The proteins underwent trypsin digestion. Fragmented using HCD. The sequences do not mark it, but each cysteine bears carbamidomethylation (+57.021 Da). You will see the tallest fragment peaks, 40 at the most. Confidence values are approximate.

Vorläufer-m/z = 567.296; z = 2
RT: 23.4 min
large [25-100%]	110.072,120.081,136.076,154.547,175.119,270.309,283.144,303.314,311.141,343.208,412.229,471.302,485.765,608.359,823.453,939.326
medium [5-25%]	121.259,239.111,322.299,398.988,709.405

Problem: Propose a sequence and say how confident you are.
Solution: YFNTHKPAR
Match confidence: confident

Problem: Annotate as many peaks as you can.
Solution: 110.072 Imm-H; 120.081 Imm-F; 136.076 Imm-Y; 175.119 y1; 239.111 internal-TH; 283.144 a2; 311.141 b2; 343.208 y3; 412.229 y7(2+); 471.302 y4; 485.765 y8(2+); 608.359 y5; 709.405 y6; 823.453 y7

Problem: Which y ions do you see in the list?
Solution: y1, y3, y4, y5, y6, y7 and y8.

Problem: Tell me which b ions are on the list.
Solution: b2.

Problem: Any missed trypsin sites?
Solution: None.

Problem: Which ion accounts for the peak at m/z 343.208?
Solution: The ion at m/z 343.208 is y3, corresponding to the last 3 residues (PAR), charge 1+.